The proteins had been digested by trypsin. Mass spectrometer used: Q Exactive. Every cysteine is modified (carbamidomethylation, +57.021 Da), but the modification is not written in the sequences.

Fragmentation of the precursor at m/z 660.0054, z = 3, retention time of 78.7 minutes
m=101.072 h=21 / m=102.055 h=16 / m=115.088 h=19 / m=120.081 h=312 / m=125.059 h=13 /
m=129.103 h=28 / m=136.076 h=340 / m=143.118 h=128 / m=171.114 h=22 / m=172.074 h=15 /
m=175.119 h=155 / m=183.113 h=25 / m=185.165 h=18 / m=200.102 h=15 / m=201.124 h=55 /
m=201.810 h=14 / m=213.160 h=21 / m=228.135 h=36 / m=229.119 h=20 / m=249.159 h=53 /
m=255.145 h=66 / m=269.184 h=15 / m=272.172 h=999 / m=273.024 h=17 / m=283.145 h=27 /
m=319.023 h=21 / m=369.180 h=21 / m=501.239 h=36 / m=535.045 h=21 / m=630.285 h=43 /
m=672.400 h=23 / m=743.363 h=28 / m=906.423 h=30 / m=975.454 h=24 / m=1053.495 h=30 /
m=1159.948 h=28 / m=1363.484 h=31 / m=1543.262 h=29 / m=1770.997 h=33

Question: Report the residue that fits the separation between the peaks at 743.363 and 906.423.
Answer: The observed gap, 163.060, agrees with the residue mass of tyrosine (Y), 163.063.

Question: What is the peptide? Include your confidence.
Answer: GIINGEDILFYLENDPR - secure, 99%

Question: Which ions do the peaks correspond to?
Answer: 102.055 imm E, 120.081 imm F, 136.076 imm Y, 143.118 a2+, 171.114 b2+, 175.119 y1+, 201.124 internal-DI-CO, 228.135 internal-IN, 229.119 internal-DI, 255.145 y2-NH3+, 272.172 y2+, 501.239 y4+, 630.285 y5+, 743.363 y6+, 906.423 y7+, 1053.495 y8+

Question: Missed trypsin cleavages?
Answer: None present.